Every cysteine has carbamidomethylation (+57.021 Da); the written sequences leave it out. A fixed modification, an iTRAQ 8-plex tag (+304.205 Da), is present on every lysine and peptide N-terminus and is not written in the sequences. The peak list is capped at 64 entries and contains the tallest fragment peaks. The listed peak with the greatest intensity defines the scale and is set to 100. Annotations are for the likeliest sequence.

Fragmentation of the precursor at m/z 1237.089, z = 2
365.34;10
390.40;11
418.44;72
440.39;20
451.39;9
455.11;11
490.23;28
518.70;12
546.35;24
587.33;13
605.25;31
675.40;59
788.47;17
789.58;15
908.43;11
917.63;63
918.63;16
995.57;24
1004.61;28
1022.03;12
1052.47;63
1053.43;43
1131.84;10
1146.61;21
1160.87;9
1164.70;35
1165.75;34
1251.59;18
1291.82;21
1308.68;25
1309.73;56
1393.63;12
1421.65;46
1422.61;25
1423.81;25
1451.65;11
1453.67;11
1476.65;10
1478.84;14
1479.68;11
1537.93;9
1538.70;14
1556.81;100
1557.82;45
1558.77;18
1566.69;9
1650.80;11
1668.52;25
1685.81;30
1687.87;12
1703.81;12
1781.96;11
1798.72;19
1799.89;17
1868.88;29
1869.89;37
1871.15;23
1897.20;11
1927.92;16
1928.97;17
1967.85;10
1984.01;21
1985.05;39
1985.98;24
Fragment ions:
490.23	y4
605.25	y5
908.43	y8
995.57	y9
1052.47	y10
1309.73	y13
1556.81	y15
1685.81	y16
1798.72	y17
1927.92	y18
418.44	b1
546.35	b2
675.40	b3
788.47	b4
917.63	b5
1004.61	b6
1164.70	b7
1251.59	b8
1308.68	b9
1421.65	b10
1478.84	b11
1868.88	b15
1984.01	b16
587.33	y5-H2O
1451.65	y14-H2O
1538.70	y15-H2O
1146.61	b7-H2O
390.40	a1
1291.82	b9-NH3 or y13-H2O
918.63	b5 13C
1053.43	y10 13C
1422.61	b10 13C
1479.68	b11 13C
1557.82	y15 13C
1799.89	y17 13C
1869.89	b15 13C
1928.97	y18 13C
ID: LQELESCSGLGSTSDDTDVR
Posterior probability: 0.99
Elemental formula: C92[13C]7H165N28[15N]O42S | Theoretical neutral mass: 2472.1593 Da | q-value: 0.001 | Protein match: GTPase activating protein and VPS9 domains 1 (Gapvd1, A0A8I5Y674) | Position in protein: 762-781

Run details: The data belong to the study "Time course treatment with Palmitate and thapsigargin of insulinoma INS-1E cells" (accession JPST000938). Taxonomy: Rattus rattus. The sample: material: INS-1E insulinoma cells; strain: INS-1E. The proteins underwent trypsin digestion. Data were collected with CID fragmentation on LTQ Orbitrap Velos. Fragment tolerance: 0.5 m/z.